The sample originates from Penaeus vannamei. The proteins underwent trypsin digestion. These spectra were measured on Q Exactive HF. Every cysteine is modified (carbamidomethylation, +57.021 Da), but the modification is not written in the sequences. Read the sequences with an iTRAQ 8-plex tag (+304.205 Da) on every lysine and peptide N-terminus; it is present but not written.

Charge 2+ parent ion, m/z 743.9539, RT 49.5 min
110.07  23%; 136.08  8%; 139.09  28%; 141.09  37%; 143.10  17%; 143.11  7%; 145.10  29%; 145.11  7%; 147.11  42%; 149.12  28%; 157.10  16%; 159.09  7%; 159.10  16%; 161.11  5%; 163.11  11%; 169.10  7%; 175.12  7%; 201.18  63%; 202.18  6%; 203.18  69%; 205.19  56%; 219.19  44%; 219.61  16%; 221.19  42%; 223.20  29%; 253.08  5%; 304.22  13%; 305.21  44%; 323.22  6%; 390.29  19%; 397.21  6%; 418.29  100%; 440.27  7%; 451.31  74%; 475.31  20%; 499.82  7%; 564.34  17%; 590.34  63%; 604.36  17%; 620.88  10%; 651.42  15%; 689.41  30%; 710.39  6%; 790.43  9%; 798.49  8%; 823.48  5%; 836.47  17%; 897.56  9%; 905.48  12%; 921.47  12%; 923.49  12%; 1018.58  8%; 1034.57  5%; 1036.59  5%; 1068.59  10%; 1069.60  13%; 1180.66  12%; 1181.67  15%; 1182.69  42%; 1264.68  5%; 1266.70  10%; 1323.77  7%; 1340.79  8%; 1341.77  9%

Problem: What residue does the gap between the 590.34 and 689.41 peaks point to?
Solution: That is a gap of 99.07, so it matches valine (V) (residue mass 99.07).

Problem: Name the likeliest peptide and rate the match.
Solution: LGDVFSIK
Certainty: very high
Alternative assignments: none found

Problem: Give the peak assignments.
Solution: 451.31 -> y1 +K; 651.42 -> y3 +SI; 798.49 -> y4 +F; 897.56 -> y5 +V; 1069.60 -> y7 +GD; 418.29 -> b1 +L; 475.31 -> b2 +G; 590.34 -> b3 +D; 689.41 -> b4 +V; 836.47 -> b5 +F; 1036.59 -> b7 +SI; 905.48 -> b6-H2O; 1018.58 -> b7-H2O; 390.29 -> a1